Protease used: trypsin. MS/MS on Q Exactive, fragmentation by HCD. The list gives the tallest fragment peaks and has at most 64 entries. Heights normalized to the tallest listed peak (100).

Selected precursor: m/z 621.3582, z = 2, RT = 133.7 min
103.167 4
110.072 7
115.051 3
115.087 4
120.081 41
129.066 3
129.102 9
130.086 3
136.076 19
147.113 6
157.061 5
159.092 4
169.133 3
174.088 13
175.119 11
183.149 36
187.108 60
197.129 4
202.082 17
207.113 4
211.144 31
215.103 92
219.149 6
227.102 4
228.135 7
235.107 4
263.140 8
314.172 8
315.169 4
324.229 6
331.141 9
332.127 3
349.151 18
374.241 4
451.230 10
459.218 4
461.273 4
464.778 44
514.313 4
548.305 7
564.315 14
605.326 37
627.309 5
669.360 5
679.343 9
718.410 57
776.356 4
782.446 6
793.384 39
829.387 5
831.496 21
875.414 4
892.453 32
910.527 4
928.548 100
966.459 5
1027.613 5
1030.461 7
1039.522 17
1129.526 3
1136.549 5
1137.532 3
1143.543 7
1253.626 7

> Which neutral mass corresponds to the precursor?
Mass (neutral) 1240.702 Da, computed as (m/z − 1.00728) × 2.

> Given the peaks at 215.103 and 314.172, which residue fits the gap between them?
The interval measures 99.069 and matches valine (V), residue mass 99.068.

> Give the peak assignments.
147.113 [y1 +K] | 374.241 [y3 +NL] | 461.273 [y4 +S] | 548.305 [y5 +S] | 605.326 [y6 +G] | 718.410 [y7 +L] | 831.496 [y8 +L] | 928.548 [y9 +P] | 464.778 [y9++] | 1027.613 [y10 +V] | 514.313 [y10++] | 215.103 [b2 +DV] | 314.172 [b3 +V] | 129.102 [y1-H2O] | 130.086 [y1-NH3] | 187.108 [a2] | 169.133 [internal-VP-CO] | 174.088 [internal-SN-CO] | 183.149 [internal-PL-CO] | 197.129 [internal-VP] | 202.082 [internal-SN] | 211.144 [internal-PL] | 228.135 [internal-NL] | 315.169 [internal-SNL] | 324.229 [internal-PLL]

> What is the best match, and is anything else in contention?
DVVPLLGSSNLK, 99%

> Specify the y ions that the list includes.
y1, y3, y4, y5, y6, y7, y8, y9 and y10.

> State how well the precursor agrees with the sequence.
The m/z should be 621.3586 in theory, so the error is -0.7 ppm.

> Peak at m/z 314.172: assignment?
The peak at m/z 314.172 is the ion b3, which here means the first 3 residues (DVV), charge 1+.